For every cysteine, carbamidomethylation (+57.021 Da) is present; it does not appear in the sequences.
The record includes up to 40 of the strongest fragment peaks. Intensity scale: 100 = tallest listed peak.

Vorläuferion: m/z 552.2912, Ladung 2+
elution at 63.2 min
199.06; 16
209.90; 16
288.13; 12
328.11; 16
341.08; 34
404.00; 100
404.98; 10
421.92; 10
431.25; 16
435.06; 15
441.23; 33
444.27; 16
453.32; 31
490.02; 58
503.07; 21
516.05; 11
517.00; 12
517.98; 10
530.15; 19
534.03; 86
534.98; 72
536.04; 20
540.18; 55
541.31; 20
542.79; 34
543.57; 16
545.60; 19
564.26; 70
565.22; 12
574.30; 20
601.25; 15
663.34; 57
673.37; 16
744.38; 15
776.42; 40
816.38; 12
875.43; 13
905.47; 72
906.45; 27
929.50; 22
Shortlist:
#1 DLMAVAGDALK	90%
Mods: none | Precursor mass error: -1.3 ppm | Matched intensity: 17% | Cleavages seen: 5 of 10 | Neutral mass: 1102.568 Da | Order taken from the database: D1-L2, G7-K11
Interpreted peaks: 431.25 (b4); 503.07 (y5); 530.15 (b5); 542.79 (prec-H2O 2+); 574.30 (y6); 601.25 (b6); 673.37 (y7); 744.38 (y8); 816.38 (a9); 875.43 (y9); 929.50 (a10)

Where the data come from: Only two runs are present: one labelled as a control and one labelled 'PDSSalt', probably a salt treatment or a different sample type. The enzyme used for digestion was trypsin. Fragmentation was carried out by CID. Low-resolution MS/MS; allow 0.5 m/z on fragment masses.